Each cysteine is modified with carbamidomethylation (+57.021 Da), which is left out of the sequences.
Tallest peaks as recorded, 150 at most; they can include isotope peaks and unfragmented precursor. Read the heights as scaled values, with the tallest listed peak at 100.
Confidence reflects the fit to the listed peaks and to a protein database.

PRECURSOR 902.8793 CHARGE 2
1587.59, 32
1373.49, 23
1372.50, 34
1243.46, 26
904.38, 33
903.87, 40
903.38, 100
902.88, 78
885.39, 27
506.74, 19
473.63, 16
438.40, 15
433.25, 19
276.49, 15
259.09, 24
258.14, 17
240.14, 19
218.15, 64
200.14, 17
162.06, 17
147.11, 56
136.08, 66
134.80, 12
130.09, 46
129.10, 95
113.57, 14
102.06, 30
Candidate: [Formyl]-ETYEEDREYESQAK
How sure: tentative, 40%
Other possibilities: something else (tentative, 60%)
What each peak is: 102.06 imm. E, 129.10 y_1-H2O, 130.09 y_1-NH3, 136.08 imm. Y, 147.11 y_1, 200.14 y_2-H2O, 218.15 y_2, 259.09 b_2, 433.25 y_4, 902.88 p^2+, 903.38 p^2+ isotope, 1243.46 b_9, 1372.50 b_10, 1373.49 b_10 isotope, 1587.59 b_12

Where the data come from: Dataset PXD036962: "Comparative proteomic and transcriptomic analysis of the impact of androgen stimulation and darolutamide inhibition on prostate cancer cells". Species: Homo sapiens. Sample details: strain: VCaP; material: prostate cancer cell line. Enzyme used for proteolysis: trypsin. The spectra come from Q Exactive Plus, and fragmentation was by HCD.